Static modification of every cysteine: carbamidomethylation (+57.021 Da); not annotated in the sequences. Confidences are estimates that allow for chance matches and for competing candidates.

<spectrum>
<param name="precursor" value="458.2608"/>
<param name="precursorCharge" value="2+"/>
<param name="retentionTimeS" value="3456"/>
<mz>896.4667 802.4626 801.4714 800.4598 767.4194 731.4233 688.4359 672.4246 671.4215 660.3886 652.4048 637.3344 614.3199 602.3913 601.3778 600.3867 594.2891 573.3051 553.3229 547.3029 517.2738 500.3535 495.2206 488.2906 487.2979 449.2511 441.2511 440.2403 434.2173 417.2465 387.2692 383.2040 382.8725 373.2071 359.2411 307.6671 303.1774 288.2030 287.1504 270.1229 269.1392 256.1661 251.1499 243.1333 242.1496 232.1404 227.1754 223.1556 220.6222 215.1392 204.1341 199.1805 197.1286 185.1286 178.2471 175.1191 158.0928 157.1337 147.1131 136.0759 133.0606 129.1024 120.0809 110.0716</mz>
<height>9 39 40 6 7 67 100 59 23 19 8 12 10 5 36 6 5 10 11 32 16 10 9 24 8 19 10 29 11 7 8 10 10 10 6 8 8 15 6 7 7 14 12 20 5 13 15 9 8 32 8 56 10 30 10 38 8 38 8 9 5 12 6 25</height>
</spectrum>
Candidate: QWLAEIR
Reliability: fairly high, 90%
Modifications: none
Calculated mass: 914.4974 Da
Bond coverage: 5 of 6
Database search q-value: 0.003
Stretches of unproven order: Q1-W2
Fragment matches:
| m/z | ion |
|---|---|
| 158.0928 | y1-NH3 |
| 175.1191 | y1 |
| 287.1504 | a2 |
| 288.2030 | y2 |
| 417.2465 | y3 |
| 449.2511 | p-H2O++ |
| 488.2906 | y4 |
| 601.3778 | y5 |
Further peaks fit a co-eluting peptide: LLHLEDVLHQR (3+), giving b2 227.1754, y2 303.1774, y3 440.2403, y4 553.3229, y6 767.4194, y7 896.4667

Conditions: Sample organism: Moorella thermoacetica ATCC 39073. Sample details: strain: ATCC 39073. Enzyme: trypsin. Spectra from Orbitrap Fusion Lumos, fragmentation method HCD.